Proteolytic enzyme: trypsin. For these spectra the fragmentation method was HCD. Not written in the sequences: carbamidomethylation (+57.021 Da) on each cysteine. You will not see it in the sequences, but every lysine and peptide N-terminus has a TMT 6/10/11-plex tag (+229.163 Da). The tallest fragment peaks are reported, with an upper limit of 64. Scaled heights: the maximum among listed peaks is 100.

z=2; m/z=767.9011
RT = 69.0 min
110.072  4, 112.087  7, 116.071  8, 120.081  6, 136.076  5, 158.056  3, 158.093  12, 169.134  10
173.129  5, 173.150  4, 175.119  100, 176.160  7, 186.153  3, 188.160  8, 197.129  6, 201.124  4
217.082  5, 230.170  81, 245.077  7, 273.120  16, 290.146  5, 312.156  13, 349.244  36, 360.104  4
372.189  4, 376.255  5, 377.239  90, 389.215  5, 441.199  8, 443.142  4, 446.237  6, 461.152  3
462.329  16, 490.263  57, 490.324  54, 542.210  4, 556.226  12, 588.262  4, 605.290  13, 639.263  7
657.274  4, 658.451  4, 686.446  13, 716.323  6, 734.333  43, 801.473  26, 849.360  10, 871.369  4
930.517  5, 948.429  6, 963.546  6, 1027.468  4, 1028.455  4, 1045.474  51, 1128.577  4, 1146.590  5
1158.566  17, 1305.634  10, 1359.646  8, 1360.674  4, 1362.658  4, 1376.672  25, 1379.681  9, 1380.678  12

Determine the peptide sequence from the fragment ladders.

For the precursor at m/z 767.9011 in charge state 2+, the neutral mass is 1533.788 Da.

Reading from the C-terminal end, the y series starts at water plus a proton (19.018):
y1 175.119: +156.101 = R
y2 290.146: +115.027 = D
y3 389.215: +99.069 = V
y4 490.263: +101.048 = T
y5 605.290: +115.027 = D
y6 734.333: +129.043 = E
y7 849.360: +115.027 = D
y8 948.429: +99.069 = V
y9 1045.474: +97.045 = P
y10 1158.566: +113.092 = L/I
End of the y ladder to MH+: 376.23 = F with the terminal +229.16

b ladder from the N-terminus, baseline proton = 1.007:
b1 377.239: +376.232 = F with the terminal +229.16
b2 490.324: +113.085 = L/I
b4 686.446: +196.122 = a mass that would fit P + V
b5 801.473: +115.027 = D
b6 930.517: +129.044 = E
b8 1146.590: +216.073 = a mass that would fit D + T, or E + S
b10 1360.674: +214.084 = a mass that would fit D + V
From the end of the b ladder to the whole peptide (MH+, less water): 156.11 = R

Assigned peptide FLPVDEDTVDR, theoretical mass 1533.788 Da. Caveat: nothing in these steps tells L from I.

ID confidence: confident
Labelled peaks: 175.119 y1 +R, 290.146 y2 +D, 389.215 y3 +V, 490.263 y4 +T, 605.290 y5 +D, 734.333 y6 +E, 849.360 y7 +D, 948.429 y8 +V, 1045.474 y9 +P, 1158.566 y10 +L, 377.239 b1 +F, 490.324 b2 +L, 686.446 b4 +PV, 801.473 b5 +D, 930.517 b6 +E, 1146.590 b8 +DT, 1360.674 b10 +VD, 158.093 y1-NH3, 273.120 y2-NH3, 372.189 y3-NH3, 588.262 y5-NH3, 716.323 y6-H2O, 1027.468 y9-H2O, 1028.455 y9-NH3, 1128.577 b8-H2O, 349.244 a1, 462.329 a2, 658.451 a4, 169.134 int. PV-CO, 173.129 int. TV-CO, 197.129 int. PV, 201.124 int. TV, 217.082 int. DT, 245.077 int. DE, 312.156 int. PVD, 360.104 int. DED, 441.199 int. PVDE, 461.152 int. DEDT, 556.226 int. PVDED, 657.274 int. PVDEDT, 112.087 Imm-R-NH3, 120.081 Imm-F, 230.170 tag ion